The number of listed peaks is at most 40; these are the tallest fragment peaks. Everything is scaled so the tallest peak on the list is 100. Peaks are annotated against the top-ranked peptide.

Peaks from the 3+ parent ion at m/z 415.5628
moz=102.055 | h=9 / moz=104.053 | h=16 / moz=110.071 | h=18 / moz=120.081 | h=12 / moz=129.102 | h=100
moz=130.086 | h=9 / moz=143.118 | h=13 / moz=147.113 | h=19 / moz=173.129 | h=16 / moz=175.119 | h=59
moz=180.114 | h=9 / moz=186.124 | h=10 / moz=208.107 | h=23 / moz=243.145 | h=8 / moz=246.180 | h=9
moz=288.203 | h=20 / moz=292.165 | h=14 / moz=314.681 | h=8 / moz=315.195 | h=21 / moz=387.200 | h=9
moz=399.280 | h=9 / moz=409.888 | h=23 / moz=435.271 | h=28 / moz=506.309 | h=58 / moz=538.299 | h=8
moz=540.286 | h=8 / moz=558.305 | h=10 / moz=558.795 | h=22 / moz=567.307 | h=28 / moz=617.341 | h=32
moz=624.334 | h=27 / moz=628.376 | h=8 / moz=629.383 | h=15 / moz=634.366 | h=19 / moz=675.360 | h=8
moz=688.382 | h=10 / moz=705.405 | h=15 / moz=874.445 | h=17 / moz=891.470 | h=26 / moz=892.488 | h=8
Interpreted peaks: none
Proposed peptide: unidentified
Observed mass: 1243.667 Da

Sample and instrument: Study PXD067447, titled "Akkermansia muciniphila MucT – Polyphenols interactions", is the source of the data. Sample from Akkermansia muciniphila ATCC BAA-835. Experimental condition: strain: MucT (ATCC BAA-835); material: cells; medium: basal medium; treatment: vehicle control; time: 21 h. The protease here was trypsin. The instrument in this experiment was Orbitrap Exploris 480; ions were fragmented by HCD.